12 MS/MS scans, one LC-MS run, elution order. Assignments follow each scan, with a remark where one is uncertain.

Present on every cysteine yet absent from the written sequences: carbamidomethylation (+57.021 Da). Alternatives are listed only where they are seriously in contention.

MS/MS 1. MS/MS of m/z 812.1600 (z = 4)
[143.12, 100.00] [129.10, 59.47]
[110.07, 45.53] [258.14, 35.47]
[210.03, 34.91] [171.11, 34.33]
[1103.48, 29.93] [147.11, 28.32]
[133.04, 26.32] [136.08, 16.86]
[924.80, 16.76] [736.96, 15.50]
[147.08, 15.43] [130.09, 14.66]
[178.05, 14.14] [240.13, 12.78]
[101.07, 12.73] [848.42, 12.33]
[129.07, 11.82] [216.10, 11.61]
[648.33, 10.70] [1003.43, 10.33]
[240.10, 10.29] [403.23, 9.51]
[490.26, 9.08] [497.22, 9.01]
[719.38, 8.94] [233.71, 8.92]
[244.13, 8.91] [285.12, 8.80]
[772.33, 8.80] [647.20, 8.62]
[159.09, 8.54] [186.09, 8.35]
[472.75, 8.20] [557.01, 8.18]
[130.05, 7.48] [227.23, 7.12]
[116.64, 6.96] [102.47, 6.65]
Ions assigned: [(147.11, "y1 +K"), (403.23, "y4 +GAQ"), (490.26, "y5 +S"), (648.33, "y7 +SA"), (924.80, "y25(3+)"), (171.11, "b2 +GL"), (258.14, "b3 +S"), (129.10, "y1-H2O"), (130.09, "y1-NH3"), (240.13, "b3-H2O"), (143.12, "a2"), (129.07, "int GA"), (216.10, "int SQ"), (101.07, "imm(Q)"), (110.07, "imm(H)"), (133.04, "imm(C(cam))"), (159.09, "imm(W)")]
Best candidate: GLSSQCSNTEKRLWVHGLSKEQASASGAQK as its M+1 isotope
Confidence: 90%

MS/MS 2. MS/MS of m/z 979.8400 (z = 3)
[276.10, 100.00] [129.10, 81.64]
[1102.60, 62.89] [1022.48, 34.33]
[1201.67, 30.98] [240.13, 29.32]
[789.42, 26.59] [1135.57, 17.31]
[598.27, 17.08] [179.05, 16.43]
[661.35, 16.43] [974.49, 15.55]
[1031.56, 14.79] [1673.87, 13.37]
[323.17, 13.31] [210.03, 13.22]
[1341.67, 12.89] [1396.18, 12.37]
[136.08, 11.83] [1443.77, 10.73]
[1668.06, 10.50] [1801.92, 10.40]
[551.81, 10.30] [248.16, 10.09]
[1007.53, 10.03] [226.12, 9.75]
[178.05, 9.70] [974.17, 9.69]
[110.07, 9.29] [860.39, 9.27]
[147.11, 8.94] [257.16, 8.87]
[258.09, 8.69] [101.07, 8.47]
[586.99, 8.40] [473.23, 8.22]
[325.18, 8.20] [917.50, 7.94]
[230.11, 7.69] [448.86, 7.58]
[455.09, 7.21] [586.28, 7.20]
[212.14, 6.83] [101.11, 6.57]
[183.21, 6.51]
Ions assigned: [(147.11, "y1 +K"), (248.16, "y2 +T"), (661.35, "y5 +QRE"), (789.42, "y6 +Q"), (917.50, "y7 +K"), (1031.56, "y8 +N"), (1102.60, "y9 +A"), (551.81, "y9(2+)"), (1201.67, "y10 +V"), (1443.77, "y12 +EL"), (1673.87, "y14 +TE"), (1801.92, "y15 +Q"), (1007.53, "y17(2+) +VL"), (257.16, "b2 +KQ"), (586.28, "b6"), (1022.48, "b10"), (1135.57, "b11 +L"), (129.10, "y1-H2O"), (1396.18, "y25-NH3(2+)"), (240.13, "b2-NH3"), (101.11, "a1"), (230.11, "int QT"), (101.07, "imm(Q)"), (136.08, "imm(Y)")]
Best candidate: KQGGSQSSYVLQTEELVANKQQRETK as its M+1 isotope
Confidence: 90%

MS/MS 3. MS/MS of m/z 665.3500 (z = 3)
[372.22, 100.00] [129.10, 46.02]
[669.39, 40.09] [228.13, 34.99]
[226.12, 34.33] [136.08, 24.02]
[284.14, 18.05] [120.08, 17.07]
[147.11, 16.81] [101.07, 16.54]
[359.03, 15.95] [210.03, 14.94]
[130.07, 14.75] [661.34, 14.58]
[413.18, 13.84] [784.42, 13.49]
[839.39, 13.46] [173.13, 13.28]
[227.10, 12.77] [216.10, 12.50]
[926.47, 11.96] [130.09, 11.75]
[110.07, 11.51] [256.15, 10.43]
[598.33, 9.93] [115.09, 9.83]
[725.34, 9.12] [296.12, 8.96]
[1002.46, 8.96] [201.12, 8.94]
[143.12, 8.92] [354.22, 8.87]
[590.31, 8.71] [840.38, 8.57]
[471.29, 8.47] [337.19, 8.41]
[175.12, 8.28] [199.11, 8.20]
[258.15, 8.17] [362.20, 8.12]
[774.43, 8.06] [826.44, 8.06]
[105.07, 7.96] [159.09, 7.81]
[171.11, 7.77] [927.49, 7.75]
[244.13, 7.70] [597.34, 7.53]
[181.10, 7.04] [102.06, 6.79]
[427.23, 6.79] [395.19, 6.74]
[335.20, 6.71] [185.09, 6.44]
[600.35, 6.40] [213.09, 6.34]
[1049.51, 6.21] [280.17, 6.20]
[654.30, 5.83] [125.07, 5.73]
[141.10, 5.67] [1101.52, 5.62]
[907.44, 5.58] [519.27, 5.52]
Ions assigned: [(147.11, "y1 +K"), (372.22, "y3 +PQ"), (471.29, "y4 +V"), (669.39, "y6 +PT"), (335.20, "y6(2+)"), (784.42, "y7 +D"), (129.10, "b2(2+) +KK"), (597.34, "b5 +NPE"), (130.09, "y1-NH3"), (258.15, "y2-NH3"), (354.22, "b3-NH3"), (413.18, "int EPW"), (101.07, "imm(Q)"), (102.06, "imm(E)"), (159.09, "imm(W)")]
Best candidate: KKNPEPWETVDPTVPQK as its M+1 isotope
Confidence: 85%

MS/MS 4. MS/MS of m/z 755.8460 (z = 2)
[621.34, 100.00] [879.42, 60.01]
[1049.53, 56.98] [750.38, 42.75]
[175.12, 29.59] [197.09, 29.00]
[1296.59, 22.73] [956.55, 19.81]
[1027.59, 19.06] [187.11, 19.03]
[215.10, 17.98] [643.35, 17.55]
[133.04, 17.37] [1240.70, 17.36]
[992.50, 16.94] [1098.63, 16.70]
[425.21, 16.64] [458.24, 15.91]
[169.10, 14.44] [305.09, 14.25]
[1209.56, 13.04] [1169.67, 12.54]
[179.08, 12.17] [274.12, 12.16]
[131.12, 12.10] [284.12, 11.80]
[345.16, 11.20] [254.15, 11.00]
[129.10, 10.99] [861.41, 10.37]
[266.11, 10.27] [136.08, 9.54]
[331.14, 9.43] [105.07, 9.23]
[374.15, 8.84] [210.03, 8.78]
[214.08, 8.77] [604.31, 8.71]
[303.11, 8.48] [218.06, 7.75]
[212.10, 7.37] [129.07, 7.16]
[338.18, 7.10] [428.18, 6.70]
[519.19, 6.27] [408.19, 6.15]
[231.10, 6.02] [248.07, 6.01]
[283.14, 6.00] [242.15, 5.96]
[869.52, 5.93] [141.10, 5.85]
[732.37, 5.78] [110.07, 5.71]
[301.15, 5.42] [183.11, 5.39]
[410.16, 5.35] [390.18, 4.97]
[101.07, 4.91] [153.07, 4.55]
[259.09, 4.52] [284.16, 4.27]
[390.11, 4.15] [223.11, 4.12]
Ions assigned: [(175.12, "y1 +R"), (338.18, "y2 +Y"), (425.21, "y3 +S"), (621.34, "y5 +PV"), (750.38, "y6 +E"), (879.42, "y7 +E"), (992.50, "y8 +L"), (1049.53, "y9 +G"), (1209.56, "y10 +C"), (1296.59, "y11 +S"), (215.10, "b2 +[+42.0106]-AT"), (519.19, "b5 +SCG"), (408.19, "y3-NH3"), (604.31, "y5-NH3"), (732.37, "y6-H2O"), (861.41, "y7-H2O"), (197.09, "b2-H2O"), (284.12, "b3-H2O"), (187.11, "a2"), (218.06, "int CG"), (231.10, "int EE-CO"), (248.07, "int SC"), (259.09, "int EE"), (284.16, "int PVS"), (305.09, "int SCG"), (331.14, "int CGL"), (133.04, "imm(C(cam))"), (136.08, "imm(Y)")]
Best candidate: [+42.0106]-ATSCGLEEPVSYR
Confidence: 99%

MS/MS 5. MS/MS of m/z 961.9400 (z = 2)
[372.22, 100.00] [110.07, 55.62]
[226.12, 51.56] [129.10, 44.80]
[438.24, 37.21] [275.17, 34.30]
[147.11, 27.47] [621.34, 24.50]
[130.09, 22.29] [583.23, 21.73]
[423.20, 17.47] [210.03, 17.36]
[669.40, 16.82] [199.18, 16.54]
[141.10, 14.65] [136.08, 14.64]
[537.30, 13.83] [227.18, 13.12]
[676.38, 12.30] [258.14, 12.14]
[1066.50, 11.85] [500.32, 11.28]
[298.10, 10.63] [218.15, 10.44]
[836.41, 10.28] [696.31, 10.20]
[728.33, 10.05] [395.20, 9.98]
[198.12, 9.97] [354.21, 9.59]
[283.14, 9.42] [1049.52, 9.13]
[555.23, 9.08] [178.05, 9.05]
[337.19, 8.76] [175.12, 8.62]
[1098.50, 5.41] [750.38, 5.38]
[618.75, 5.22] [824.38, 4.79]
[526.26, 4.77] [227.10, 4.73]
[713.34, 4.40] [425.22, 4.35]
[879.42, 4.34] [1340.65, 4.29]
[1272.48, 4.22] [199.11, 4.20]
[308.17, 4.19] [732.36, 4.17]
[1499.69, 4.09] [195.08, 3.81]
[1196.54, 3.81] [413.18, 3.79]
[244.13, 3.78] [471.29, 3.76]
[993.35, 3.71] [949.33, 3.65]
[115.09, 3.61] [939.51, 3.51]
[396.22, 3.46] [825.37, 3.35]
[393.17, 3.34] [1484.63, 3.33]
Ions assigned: [(147.11, "y1 +K"), (218.15, "y2 +A"), (275.17, "y3 +G"), (438.24, "y4 +Y"), (537.30, "y5 +V"), (1340.65, "y12"), (423.20, "b4"), (583.23, "b5 +C"), (696.31, "b6 +L"), (824.38, "b7 +Q"), (129.10, "y1-H2O"), (130.09, "y1-NH3"), (258.14, "a3"), (395.20, "a4"), (555.23, "a5"), (308.17, "int GIH"), (110.07, "imm(H)"), (136.08, "imm(Y)")]
Best candidate: DGIHCLQCN[+0.9840]SSLVYGAK
Confidence: 65%
Lower-ranked matches: DGIHCLQ[+0.9840]CNSSLVYGAK 30%

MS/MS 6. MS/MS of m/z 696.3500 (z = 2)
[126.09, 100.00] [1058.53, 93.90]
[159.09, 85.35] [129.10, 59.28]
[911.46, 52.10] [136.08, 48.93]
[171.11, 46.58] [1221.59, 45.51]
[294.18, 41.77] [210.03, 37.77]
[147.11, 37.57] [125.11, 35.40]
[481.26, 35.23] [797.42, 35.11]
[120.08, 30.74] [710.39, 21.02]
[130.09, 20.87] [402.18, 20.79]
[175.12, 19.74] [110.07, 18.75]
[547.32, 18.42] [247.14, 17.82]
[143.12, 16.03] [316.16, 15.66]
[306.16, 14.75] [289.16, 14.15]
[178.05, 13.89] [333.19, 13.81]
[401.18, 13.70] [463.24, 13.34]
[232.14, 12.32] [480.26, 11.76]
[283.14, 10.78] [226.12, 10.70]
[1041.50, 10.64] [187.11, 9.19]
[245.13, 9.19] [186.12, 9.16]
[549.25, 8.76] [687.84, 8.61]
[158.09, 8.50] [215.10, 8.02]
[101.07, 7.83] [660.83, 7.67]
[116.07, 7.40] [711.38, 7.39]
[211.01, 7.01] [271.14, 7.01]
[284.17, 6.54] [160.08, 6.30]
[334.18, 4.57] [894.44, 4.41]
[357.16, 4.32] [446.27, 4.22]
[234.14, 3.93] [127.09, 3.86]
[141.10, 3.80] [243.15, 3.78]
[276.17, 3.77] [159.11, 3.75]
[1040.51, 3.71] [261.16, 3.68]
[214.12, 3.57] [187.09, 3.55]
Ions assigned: [(175.12, "y1 +R"), (232.14, "y2 +G"), (333.19, "y3 +T"), (446.27, "y4 +L"), (547.32, "y5 +T"), (710.39, "y6 +Y"), (797.42, "y7 +S"), (911.46, "y8 +N"), (1058.53, "y9 +F"), (1221.59, "y10 +Y"), (171.11, "b1 +[+42.0106]-K"), (334.18, "b2 +Y"), (158.09, "y1-NH3"), (894.44, "y8-NH3"), (1040.51, "y9-H2O"), (463.24, "b3-H2O"), (1041.50, "b8-H2O"), (143.12, "a1"), (687.84, "prec-NH3(2+)"), (120.08, "imm(F)"), (136.08, "imm(Y)")]
Best candidate: [+42.0106]-KYFNSYTLTGR
Confidence: 99%

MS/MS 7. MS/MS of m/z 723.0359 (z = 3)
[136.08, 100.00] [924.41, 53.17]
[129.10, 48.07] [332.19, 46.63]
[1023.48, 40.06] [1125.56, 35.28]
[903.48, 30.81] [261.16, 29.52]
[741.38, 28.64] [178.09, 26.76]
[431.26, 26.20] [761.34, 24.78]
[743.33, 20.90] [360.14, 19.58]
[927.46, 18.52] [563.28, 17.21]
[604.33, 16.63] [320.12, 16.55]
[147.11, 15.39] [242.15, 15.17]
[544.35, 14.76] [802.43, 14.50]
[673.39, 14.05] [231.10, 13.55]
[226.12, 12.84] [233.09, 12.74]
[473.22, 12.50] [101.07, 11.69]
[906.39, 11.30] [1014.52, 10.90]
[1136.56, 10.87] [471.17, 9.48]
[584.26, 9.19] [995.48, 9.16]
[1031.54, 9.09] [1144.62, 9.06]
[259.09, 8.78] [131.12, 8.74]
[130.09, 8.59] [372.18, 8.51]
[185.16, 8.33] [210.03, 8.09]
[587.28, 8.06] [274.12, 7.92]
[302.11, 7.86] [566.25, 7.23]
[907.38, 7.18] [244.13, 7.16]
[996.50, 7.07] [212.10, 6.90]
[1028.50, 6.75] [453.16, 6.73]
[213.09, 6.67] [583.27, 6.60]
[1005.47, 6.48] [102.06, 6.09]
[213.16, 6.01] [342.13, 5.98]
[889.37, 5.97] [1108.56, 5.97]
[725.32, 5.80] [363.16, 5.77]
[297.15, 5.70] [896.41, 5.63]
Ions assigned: [(147.11, "y1 +K"), (261.16, "y2 +N"), (332.19, "y3 +A"), (431.26, "y4 +V"), (544.35, "y5 +L"), (673.39, "y6 +E"), (802.43, "y7 +E"), (903.48, "y8 +T"), (1031.54, "y9 +Q"), (1144.62, "y10 +L"), (927.46, "y17(2+)"), (587.28, "b6"), (761.34, "b8 +SS"), (924.41, "b9 +Y"), (1023.48, "b10 +V"), (1136.56, "b11 +L"), (129.10, "y1-H2O"), (130.09, "y1-NH3"), (244.13, "y2-NH3"), (1014.52, "y9-NH3"), (297.15, "b3-NH3"), (743.33, "b8-H2O"), (906.39, "b9-H2O"), (907.38, "b9-NH3"), (1005.47, "b10-H2O"), (896.41, "a9"), (995.48, "a10"), (1108.56, "a11"), (185.16, "int VL-CO"), (213.09, "int TE-H2O"), (213.16, "int VL"), (231.10, "int TE"), (242.15, "int LQ"), (259.09, "int EE"), (342.13, "int TEE-H2O"), (360.14, "int TEE"), (372.18, "int EEL"), (473.22, "int TEEL"), (101.07, "imm(Q)"), (102.06, "imm(E)"), (136.08, "imm(Y)")]
Best candidate: KQGGSQ[+0.9840]SSYVLQTEELVANK
Confidence: 55%
Lower-ranked matches: KQ[+0.9840]GGSQSSYVLQTEELVANK 40%

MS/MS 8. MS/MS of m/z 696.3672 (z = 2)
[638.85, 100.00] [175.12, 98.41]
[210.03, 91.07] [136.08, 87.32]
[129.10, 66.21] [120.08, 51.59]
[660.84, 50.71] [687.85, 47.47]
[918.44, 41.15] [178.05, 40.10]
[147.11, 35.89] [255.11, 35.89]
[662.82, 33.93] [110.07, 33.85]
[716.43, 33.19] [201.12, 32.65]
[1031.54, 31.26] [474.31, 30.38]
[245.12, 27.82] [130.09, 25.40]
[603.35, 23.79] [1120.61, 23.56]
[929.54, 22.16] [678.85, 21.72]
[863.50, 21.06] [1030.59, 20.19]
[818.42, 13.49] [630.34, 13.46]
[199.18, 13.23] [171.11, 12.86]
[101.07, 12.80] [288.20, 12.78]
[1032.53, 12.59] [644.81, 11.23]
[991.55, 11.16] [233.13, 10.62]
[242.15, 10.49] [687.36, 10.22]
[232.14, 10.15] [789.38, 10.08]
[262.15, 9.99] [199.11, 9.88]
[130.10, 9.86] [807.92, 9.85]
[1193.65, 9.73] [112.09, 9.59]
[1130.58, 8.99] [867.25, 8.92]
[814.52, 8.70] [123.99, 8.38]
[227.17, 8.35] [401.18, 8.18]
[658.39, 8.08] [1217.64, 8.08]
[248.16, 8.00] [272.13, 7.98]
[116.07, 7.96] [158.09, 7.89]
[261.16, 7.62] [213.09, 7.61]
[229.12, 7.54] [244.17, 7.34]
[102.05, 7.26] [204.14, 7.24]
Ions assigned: [(175.12, "y1 +R"), (262.15, "y2 +S"), (474.31, "y4 +LV"), (603.35, "y5 +E"), (716.43, "y6 +L"), (863.50, "y7 +F"), (991.55, "y8 +Q"), (1120.61, "y9 +E"), (638.85, "y10(2+) +R"), (272.13, "b2 +DR"), (401.18, "b3 +E"), (789.38, "b6 +QFL"), (918.44, "b7 +E"), (1130.58, "b9 +LV"), (158.09, "y1-NH3"), (245.12, "y2-NH3"), (630.34, "y10-NH3(2+)"), (255.11, "b2-NH3"), (687.36, "prec-H2O(2+)"), (687.85, "prec-NH3(2+)"), (261.16, "int FL"), (101.07, "imm(Q)"), (102.05, "imm(E)"), (112.09, "imm(R-NH3)"), (120.08, "imm(F)")]
Best candidate: DREQFLELVSR
Confidence: 99%

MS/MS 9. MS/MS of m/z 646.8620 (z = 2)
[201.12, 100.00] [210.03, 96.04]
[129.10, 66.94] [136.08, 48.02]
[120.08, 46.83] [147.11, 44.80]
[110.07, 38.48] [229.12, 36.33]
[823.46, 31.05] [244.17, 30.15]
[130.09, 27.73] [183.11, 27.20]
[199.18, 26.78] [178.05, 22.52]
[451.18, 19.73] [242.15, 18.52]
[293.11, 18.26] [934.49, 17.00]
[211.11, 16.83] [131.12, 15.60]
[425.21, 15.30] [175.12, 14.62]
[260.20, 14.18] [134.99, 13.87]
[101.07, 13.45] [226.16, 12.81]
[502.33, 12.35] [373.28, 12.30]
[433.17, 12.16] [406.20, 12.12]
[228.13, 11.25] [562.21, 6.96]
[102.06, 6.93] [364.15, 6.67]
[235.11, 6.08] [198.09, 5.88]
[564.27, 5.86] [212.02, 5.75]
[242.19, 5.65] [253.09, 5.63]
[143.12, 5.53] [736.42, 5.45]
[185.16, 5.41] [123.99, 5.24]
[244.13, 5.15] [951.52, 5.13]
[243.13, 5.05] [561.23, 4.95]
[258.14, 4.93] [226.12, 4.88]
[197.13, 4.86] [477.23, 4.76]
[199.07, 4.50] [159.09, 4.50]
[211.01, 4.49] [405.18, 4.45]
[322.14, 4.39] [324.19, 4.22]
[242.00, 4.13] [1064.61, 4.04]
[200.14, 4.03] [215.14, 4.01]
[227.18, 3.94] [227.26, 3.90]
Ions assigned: [(147.11, "y1 +K"), (260.20, "y2 +I"), (373.28, "y3 +I"), (502.33, "y4 +E"), (736.42, "y6 +AY"), (823.46, "y7 +S"), (951.52, "y8 +Q"), (1064.61, "y9 +I"), (229.12, "b2 +Q[+0.9840]V"), (129.10, "y1-H2O"), (130.09, "y1-NH3"), (242.19, "y2-H2O"), (934.49, "y8-NH3"), (211.11, "b2-H2O"), (324.19, "b3-H2O"), (102.06, "a1"), (201.12, "a2"), (364.15, "int AYE"), (406.20, "int YEI"), (451.18, "int SAYE"), (477.23, "int AYEI"), (101.07, "imm(Q)"), (136.08, "imm(Y)")]
Best candidate: Q[+0.9840]VIQSAYEIIK
Confidence: 90%

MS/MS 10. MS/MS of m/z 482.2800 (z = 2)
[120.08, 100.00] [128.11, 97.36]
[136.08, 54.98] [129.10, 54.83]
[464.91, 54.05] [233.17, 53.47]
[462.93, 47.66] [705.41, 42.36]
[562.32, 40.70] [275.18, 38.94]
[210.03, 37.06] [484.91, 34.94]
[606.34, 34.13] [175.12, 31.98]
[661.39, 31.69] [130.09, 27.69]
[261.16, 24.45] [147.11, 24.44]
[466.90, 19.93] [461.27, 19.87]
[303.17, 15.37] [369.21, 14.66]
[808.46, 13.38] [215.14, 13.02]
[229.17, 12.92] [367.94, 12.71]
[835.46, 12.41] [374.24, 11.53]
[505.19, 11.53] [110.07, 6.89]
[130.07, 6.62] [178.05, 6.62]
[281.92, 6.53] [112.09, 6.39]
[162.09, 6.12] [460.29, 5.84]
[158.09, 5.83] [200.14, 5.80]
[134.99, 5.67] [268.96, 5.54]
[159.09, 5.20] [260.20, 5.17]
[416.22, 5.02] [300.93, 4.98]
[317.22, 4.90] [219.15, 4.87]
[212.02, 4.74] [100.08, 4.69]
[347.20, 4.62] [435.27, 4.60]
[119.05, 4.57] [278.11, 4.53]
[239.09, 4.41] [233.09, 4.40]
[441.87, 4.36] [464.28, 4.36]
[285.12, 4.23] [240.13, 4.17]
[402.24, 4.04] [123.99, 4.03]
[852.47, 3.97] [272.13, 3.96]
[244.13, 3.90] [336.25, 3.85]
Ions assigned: [(147.11, "y1 +K"), (260.20, "y2 +L"), (317.22, "y3 +G"), (374.24, "y4 +G"), (461.27, "y5 +S"), (562.32, "y6 +T"), (661.39, "y7 +V"), (808.46, "y8 +F"), (303.17, "b2 +[+42.0106]-LF"), (402.24, "b3 +V"), (129.10, "y1-H2O"), (130.09, "y1-NH3"), (128.11, "a1"), (275.18, "a2"), (120.08, "imm(F)")]
Best candidate: [+42.0106]-LFVTSGGLK
Confidence: 99%

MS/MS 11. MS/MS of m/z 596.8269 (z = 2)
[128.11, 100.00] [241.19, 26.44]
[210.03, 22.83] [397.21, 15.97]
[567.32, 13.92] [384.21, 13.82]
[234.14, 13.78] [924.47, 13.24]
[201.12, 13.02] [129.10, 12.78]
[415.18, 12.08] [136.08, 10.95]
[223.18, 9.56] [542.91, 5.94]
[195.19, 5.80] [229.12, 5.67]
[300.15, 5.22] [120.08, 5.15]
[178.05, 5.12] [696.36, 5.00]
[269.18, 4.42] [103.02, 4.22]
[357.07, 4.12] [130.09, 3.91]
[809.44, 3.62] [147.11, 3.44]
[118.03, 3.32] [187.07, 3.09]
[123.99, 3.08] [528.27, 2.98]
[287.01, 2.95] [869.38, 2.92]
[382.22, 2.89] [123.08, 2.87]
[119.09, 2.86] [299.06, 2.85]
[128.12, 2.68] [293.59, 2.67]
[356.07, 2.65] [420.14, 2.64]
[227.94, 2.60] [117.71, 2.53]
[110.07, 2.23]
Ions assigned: [(147.11, "y1 +K"), (234.14, "y2 +S"), (397.21, "y3 +Y"), (567.32, "y5 +GL"), (696.36, "y6 +E"), (809.44, "y7 +I"), (924.47, "y8 +D"), (269.18, "b2 +[+42.0106]-LL"), (384.21, "b3 +D"), (129.10, "y1-H2O"), (130.09, "y1-NH3"), (128.11, "a1"), (241.19, "a2"), (187.07, "int EG"), (201.12, "int LD-CO"), (229.12, "int LD"), (300.15, "int IEG"), (415.18, "int DIEG"), (136.08, "imm(Y)")]
Best candidate: [+42.0106]-LLDIEGLYSK
Confidence: 99%

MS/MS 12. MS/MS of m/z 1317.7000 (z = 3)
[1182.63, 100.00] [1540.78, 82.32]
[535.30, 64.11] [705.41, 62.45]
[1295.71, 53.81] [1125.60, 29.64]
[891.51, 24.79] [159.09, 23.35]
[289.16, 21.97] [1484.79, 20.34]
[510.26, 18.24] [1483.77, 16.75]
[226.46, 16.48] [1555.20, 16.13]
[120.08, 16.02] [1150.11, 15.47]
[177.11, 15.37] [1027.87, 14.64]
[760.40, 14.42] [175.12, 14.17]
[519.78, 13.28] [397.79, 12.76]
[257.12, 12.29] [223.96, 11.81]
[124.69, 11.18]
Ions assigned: [(175.12, "y1 +R"), (289.16, "y2 +N"), (535.30, "y4 +FV"), (705.41, "y6 +GL"), (891.51, "y8 +SV"), (1125.60, "y10 +SF"), (1182.63, "y11 +G"), (1295.71, "y12 +I"), (1483.77, "y14 +GM"), (1540.78, "y15 +G"), (257.12, "b3 +ANA"), (510.26, "int PPSEV"), (120.08, "imm(F)"), (159.09, "imm(W)"), (1484.79, "y14+i")]
Best candidate: ANAPPSEVLLTNLWSLSVAIFSVGGMIGSFSVGLFVNR as its M+1 isotope
Confidence: 70%
Lower-ranked matches: ANAPPSEVLLTN[+0.9840]LWSLSVAIFSVGGMIGSFSVGLFVNR 15%

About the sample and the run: This sample is of Homo sapiens origin. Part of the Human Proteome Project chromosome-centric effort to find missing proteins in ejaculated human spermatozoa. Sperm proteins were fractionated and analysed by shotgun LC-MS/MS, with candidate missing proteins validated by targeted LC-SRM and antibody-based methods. Sample details: material: ejaculated spermatozoa. Proteolysis: trypsin. Fragmentation by HCD.